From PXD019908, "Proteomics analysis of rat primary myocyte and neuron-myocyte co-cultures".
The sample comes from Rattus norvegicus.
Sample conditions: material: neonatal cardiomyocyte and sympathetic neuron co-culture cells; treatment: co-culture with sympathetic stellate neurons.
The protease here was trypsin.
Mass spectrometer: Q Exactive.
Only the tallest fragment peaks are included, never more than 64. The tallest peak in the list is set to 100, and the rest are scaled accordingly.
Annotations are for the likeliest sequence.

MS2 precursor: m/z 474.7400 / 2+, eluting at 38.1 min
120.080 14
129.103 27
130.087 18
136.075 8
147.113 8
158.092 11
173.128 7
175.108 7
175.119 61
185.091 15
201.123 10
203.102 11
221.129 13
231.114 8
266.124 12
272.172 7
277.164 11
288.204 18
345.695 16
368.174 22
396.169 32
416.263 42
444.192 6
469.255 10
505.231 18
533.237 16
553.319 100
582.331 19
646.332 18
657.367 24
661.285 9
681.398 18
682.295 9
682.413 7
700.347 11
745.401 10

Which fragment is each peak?
175.119: y1, 288.204: y2, 416.263: y3, 553.319: y4, 277.164: y4++, 345.695: y5++, 396.169: b3, 661.285: b5, 158.092: y1-NH3, 231.114: a2, 368.174: a3, 266.124: internal-HQ, 120.080: imm(F)

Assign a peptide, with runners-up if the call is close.
(pyro)-QFHHQLR
Estimated probability: 90%
Lower-ranked matches: none

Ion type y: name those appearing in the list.
y1, y2, y3, y4 and y5.

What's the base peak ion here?
The peak at m/z 553.319 is the ion y4, which here means the last 4 residues (HQLR), charge 1+.